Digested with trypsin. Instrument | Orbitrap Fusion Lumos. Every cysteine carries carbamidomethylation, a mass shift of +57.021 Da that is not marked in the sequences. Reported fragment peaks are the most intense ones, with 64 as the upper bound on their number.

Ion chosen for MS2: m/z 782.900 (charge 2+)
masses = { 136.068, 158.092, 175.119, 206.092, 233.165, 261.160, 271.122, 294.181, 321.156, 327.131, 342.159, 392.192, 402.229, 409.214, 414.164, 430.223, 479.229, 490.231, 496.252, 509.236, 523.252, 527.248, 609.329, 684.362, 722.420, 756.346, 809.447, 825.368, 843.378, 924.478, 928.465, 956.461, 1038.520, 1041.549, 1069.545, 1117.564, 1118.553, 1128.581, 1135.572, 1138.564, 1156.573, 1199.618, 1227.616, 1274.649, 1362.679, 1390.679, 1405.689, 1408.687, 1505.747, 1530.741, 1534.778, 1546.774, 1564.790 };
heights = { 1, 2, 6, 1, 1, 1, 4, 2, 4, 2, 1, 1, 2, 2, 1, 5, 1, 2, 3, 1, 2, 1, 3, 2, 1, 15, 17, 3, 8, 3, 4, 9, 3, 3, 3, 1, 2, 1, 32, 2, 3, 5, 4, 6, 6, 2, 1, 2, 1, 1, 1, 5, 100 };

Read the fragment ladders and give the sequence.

Precursor at m/z 782.900 and 2+, hence neutral mass 1563.785 Da.

y series (read from the C-terminus; start 19.018, water plus a proton):
y1 175.119: +156.101 = R
y 496.252: +321.133 = residues not identified by this step
y 609.329: +113.077 = L/I
y 722.420: +113.091 = L/I
y 809.447: +87.027 = S
y 924.478: +115.031 = D
y 1038.520: +114.042 = N
y 1135.572: +97.052 = P
Beyond the last y ion, up to the whole peptide (MH+): 429.22 = residues not identified by this step

b fragments, read from the N-terminus, starting with one proton (1.007):
b 430.223: +429.216 = residues not identified by this step
b 756.346: +326.123 = a mass that would fit Y + Y
b 843.378: +87.032 = S
b 956.461: +113.083 = L/I
b 1069.545: +113.084 = L/I
b 1156.573: +87.028 = S
b 1227.616: +71.043 = A
b 1390.679: +163.063 = Y
From the final b ion to the full peptide (MH+, water subtracted): 156.10 = R

That gives [429.216]PNDSLLSAYR; these steps do not settle the rest. L stands for leucine or isoleucine, which have the same mass.

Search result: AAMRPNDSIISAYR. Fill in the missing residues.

Gap 429.216 -> AAMR (429.216)
Whole peptide: calculated 1563.783 Da, measured 1563.785.

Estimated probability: 99%
Fragment assignments: y1-NH3 = 158.09 | y1 = 175.12 | y2-NH3 = 321.16 | int. PND = 327.13 | y3-NH3 = 392.19 | a4 = 402.23 | int. PNDS = 414.16 | b4 = 430.22 | y4-NH3 = 479.23 | y4 = 496.25 | int. PNDSI = 527.25 | y5 = 609.33 | y6 = 722.42 | b7 = 756.35 | y7 = 809.45 | b8-H2O = 825.37 | b8 = 843.38 | y8 = 924.48 | a9 = 928.47 | b9 = 956.46 | y9 = 1038.52 | a10 = 1041.55 | b10 = 1069.55 | y10-H2O = 1117.56 | y10-NH3 = 1118.55 | a11 = 1128.58 | y10 = 1135.57 | b11-H2O = 1138.56 | b11 = 1156.57 | a12 = 1199.62 | b12 = 1227.62 | y11-NH3 = 1274.65 | a13 = 1362.68 | b13 = 1390.68 | y12-NH3 = 1405.69 | p = 1564.79